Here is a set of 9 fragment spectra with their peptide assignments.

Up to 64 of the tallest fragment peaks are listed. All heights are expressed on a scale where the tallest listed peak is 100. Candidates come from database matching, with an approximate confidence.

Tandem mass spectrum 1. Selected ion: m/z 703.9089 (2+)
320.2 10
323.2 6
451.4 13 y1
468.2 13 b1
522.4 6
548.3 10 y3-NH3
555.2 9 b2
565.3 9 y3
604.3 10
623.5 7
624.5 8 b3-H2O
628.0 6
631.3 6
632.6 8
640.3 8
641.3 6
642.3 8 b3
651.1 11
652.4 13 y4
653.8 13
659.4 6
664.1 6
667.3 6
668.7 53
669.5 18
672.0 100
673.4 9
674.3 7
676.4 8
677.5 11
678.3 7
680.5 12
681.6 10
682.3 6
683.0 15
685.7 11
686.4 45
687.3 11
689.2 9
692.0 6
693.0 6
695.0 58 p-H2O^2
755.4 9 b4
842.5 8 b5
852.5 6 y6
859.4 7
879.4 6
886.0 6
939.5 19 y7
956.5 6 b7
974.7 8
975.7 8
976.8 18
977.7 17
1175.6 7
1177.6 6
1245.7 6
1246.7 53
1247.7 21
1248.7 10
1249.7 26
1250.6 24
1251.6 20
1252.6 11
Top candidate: [TMTpro]-YSSLSGGK[TMTpro]
Reliability: firm
Modified residues: a TMTpro tag on the N-terminus and a TMTpro tag on K8
Formula: C50[13C]14H105N11[15N]4O19
Monoisotopic mass: 1405.8062 Da
Protein's organism: Homo sapiens
Precursor neutral mass: 1405.803 Da

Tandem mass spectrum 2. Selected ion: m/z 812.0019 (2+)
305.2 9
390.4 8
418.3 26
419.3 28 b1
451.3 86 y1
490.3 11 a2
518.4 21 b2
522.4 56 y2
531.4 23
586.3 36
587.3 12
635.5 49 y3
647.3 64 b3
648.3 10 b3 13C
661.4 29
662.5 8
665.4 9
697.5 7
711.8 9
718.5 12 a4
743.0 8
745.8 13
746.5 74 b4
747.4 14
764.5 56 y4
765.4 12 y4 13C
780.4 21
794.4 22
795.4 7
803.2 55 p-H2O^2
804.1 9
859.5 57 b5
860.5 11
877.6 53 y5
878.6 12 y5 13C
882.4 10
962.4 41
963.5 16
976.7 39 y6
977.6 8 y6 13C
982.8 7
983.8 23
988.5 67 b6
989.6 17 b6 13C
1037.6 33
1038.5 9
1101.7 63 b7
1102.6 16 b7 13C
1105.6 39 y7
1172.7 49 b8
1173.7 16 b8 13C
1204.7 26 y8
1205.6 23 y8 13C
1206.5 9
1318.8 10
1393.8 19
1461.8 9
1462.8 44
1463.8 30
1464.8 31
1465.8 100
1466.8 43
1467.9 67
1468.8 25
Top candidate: [TMTpro]-NVEVIELAK[TMTpro]
Reliability: firm
Modified residues: a TMTpro tag on the N-terminus and a TMTpro tag on K9
Formula: C61[13C]14H129N13[15N]4O21
Monoisotopic mass: 1621.9900 Da
Protein's organism: Homo sapiens
Precursor neutral mass: 1621.989 Da

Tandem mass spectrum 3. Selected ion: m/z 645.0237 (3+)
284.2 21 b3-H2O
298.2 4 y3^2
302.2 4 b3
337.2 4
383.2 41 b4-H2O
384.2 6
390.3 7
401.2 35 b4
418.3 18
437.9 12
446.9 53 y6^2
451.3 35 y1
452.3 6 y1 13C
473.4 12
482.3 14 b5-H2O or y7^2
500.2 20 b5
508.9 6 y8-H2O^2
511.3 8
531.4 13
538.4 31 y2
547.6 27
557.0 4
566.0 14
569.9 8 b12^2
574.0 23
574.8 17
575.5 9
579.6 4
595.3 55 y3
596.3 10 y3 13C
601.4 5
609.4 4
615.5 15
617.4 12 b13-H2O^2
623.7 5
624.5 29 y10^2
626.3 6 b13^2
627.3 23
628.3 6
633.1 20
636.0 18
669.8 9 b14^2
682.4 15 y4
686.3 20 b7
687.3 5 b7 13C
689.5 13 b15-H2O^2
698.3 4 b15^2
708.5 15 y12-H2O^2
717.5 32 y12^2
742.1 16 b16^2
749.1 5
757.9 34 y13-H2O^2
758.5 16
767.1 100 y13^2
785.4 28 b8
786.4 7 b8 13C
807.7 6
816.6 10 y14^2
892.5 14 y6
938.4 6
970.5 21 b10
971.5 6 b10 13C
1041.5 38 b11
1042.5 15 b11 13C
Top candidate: [Acetyl]-SATVVDAVNAAPLSGSK[TMTpro]
Reliability: firm
Modified residues: acetylation on the N-terminus and a TMTpro tag on K17
Formula: C77[13C]7H142N20[15N]2O29
Monoisotopic mass: 1932.0489 Da
Protein's organism: Homo sapiens
Precursor neutral mass: 1932.049 Da

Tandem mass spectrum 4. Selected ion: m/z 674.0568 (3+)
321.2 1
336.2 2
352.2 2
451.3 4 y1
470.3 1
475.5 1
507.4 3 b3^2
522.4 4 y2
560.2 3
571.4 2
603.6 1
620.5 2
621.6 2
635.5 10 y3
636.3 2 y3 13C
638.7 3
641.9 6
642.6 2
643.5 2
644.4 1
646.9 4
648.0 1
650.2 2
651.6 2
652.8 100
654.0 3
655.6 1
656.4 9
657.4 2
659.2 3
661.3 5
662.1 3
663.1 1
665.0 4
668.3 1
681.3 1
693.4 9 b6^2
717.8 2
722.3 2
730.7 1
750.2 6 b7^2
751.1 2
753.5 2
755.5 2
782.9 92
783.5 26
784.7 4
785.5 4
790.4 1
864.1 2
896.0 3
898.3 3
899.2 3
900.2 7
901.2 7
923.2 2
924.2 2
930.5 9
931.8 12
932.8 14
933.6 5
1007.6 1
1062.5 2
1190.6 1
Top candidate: [TMTpro]-M[Oxidation]K[TMTpro]EQEDLAK[TMTpro]
Reliability: good
Modified residues: a TMTpro tag on the N-terminus, oxidation on M1, a TMTpro tag on K2 and a TMTpro tag on K9
Formula: C69[13C]21H153N15[15N]6O27S
Monoisotopic mass: 2019.1492 Da
Protein's organism: Homo sapiens
Precursor neutral mass: 2019.149 Da

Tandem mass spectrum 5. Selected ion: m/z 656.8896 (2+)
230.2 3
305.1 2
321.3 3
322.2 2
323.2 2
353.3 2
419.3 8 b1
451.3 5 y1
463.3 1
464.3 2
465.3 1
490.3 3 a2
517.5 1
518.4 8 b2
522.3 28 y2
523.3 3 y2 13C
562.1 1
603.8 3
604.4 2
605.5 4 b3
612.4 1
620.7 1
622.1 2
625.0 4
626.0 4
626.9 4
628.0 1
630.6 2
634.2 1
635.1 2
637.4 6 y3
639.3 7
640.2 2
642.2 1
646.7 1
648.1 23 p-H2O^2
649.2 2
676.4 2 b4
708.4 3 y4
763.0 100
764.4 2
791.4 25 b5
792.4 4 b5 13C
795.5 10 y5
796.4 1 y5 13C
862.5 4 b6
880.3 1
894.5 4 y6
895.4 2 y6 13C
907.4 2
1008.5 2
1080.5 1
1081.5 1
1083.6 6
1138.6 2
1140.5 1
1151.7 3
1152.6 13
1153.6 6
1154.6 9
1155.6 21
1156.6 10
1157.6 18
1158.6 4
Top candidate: [TMTpro]-NVSADAK[TMTpro]
Reliability: firm
Modified residues: a TMTpro tag on the N-terminus and a TMTpro tag on K7
Formula: C44[13C]14H99N11[15N]4O18
Monoisotopic mass: 1311.7644 Da
Precursor neutral mass: 1311.765 Da

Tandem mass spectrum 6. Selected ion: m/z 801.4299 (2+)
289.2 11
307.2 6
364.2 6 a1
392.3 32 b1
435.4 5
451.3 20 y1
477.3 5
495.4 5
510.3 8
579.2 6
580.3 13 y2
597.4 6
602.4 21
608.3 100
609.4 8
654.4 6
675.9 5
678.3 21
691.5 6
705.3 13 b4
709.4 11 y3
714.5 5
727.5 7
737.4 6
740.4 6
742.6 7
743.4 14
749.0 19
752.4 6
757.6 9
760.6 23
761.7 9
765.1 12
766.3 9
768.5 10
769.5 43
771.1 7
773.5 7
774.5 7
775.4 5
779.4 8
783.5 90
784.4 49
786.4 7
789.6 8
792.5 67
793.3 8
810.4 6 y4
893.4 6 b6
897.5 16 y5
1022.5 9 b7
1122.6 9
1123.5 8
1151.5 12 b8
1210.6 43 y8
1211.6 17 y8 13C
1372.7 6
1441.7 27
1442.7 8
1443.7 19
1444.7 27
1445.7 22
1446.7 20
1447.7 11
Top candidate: [TMTpro]-SPSESTEEK[TMTpro]
Reliability: firm
Modified residues: a TMTpro tag on the N-terminus and a TMTpro tag on K9
Formula: C55[13C]14H114N12[15N]4O26
Monoisotopic mass: 1600.8441 Da
Protein's organism: Homo sapiens
Precursor neutral mass: 1600.845 Da

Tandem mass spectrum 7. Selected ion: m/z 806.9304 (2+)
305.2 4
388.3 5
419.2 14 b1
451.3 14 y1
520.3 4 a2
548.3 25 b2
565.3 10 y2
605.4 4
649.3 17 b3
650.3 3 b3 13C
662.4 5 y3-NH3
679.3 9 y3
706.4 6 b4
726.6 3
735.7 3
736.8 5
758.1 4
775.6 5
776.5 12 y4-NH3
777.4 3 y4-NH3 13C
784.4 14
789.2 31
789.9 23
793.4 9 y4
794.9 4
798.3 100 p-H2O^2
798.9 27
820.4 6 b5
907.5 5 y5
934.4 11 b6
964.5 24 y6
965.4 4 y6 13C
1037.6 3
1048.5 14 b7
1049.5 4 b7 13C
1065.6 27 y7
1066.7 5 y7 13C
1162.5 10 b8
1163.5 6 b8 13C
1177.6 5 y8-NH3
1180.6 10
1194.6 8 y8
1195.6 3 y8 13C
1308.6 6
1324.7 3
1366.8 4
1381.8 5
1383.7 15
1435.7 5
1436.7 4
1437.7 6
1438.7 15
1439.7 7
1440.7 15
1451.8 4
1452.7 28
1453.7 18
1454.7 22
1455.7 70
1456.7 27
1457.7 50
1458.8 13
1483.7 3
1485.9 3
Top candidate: [TMTpro]-NETGNNNNK[TMTpro]
Reliability: firm
Modified residues: a TMTpro tag on the N-terminus and a TMTpro tag on K9
Formula: C53[13C]14H111N17[15N]4O24
Monoisotopic mass: 1611.8462 Da
Protein's organism: Homo sapiens
Precursor neutral mass: 1611.846 Da

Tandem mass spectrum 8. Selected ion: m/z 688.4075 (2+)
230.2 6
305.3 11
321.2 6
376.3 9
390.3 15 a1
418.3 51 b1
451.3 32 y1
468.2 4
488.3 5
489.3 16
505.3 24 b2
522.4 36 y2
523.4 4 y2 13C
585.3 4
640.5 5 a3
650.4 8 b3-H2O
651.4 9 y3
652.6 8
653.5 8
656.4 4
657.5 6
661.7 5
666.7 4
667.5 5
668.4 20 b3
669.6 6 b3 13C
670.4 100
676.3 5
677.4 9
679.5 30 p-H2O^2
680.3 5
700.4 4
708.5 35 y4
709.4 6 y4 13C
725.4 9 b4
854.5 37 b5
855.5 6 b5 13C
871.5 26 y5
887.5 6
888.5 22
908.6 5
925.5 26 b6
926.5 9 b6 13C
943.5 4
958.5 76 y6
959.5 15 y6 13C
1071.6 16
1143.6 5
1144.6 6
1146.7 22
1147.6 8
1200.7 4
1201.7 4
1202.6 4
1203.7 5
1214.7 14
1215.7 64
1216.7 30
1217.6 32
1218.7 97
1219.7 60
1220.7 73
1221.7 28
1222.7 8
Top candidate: [TMTpro]-LSYGEAK[TMTpro]
Reliability: firm
Modified residues: a TMTpro tag on the N-terminus and a TMTpro tag on K7
Formula: C50[13C]14H104N10[15N]4O18
Monoisotopic mass: 1374.8004 Da
Protein's organism: Homo sapiens
Precursor neutral mass: 1374.800 Da

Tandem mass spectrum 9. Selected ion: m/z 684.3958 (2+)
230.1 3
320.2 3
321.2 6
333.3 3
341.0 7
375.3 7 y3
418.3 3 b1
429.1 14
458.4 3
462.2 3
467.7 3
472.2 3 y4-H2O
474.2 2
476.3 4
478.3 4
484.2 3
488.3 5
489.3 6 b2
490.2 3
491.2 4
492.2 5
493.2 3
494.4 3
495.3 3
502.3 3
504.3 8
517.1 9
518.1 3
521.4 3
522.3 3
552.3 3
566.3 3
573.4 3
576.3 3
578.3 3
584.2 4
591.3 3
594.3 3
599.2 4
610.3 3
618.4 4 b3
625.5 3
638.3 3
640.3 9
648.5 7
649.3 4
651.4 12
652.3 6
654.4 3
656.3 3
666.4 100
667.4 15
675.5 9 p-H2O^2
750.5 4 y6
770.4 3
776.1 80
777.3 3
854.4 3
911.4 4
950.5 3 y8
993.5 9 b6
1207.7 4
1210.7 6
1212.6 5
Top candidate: [TMTpro]-LAELFDLSR
Reliability: good
Modified residues: a TMTpro tag on the N-terminus
Formula: C56[13C]7H103N13[15N]2O18
Monoisotopic mass: 1366.7781 Da
Protein's organism: Homo sapiens
Precursor neutral mass: 1366.777 Da

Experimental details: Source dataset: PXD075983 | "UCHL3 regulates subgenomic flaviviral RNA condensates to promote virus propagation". Sample species: Homo sapiens. Biotin-labelled proteins captured on streptavidin magnetic beads, eluted by boiling, digested, TMT labelled, peptides fractionated; LC-MS/MS on Q Exactive Orbitrap. The sample: strain: HEK293; material: streptavidin pulldown of cell lysate; extract: biotinylated proteins (BASU proximity labelling, streptavidin enrichment); mixed conditions: ZIKV sfRNA-BoxB or control RNA motif, Zika virus or mock infection. The proteins had been digested by trypsin. MS/MS on Q Exactive HF, fragmentation by CID. Fragment m/z values are accurate only to about 0.5.